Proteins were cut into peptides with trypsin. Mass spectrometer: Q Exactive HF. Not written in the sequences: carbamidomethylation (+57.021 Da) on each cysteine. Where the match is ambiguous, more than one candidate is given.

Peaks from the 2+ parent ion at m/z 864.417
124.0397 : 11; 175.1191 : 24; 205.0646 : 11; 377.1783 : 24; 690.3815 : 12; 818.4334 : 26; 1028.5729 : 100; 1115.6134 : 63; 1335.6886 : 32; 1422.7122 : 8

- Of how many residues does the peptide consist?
  Its length is 17 residues.

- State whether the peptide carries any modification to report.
  Yes, this peptide carries oxidation on M2.

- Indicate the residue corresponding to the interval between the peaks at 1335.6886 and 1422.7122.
  Gap: 87.0236 | Match: serine (S) | Residue mass: 87.0320

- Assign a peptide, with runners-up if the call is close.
  GM[+15.9949]TSGYSPIGATIVSDR (0.99)

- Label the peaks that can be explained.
  - y1, 175.1191
- b2, 205.0646
- y3, 377.1783
- y6, 690.3815
- y8, 818.4334
- y10, 1028.5729
- y11, 1115.6134
- y13, 1335.6886
- y14, 1422.7122

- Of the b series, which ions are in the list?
  b2.

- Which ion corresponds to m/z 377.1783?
  At m/z 377.1783 the ion is y3, which denotes the last 3 residues (SDR), charge 1+.

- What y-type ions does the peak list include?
  y1, y3, y6, y8, y10, y11, y13 and y14.